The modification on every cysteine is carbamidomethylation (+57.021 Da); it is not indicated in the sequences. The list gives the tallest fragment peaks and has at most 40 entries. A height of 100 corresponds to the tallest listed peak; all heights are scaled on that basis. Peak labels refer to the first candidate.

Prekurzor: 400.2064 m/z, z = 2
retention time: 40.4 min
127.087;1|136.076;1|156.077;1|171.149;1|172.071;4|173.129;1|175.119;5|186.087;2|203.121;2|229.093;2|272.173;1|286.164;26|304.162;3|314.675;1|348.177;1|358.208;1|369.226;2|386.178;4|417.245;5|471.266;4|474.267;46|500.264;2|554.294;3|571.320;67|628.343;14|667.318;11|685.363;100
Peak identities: y1 +R = 175.119 | y2 +P = 272.173 | y5 +DIA = 571.320 | y5 2+ = 286.164 | y6 +N = 685.363 | b2 +NN = 229.093 | y5-NH3 = 554.294
Peptide call: NNDIAPR - favoured
Neutral mass: 798.398 Da

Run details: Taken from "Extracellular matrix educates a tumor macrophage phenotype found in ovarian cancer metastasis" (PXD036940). The sample derives from Homo sapiens. Decellularized tissue sections; ECM enriched, solubilized in 8 M urea, reduced, alkylated, Lys-C and trypsin digested; label-free nanoUPLC-MS/MS (Orbitrap), Mascot search. Digest: trypsin. Recorded on Q Exactive.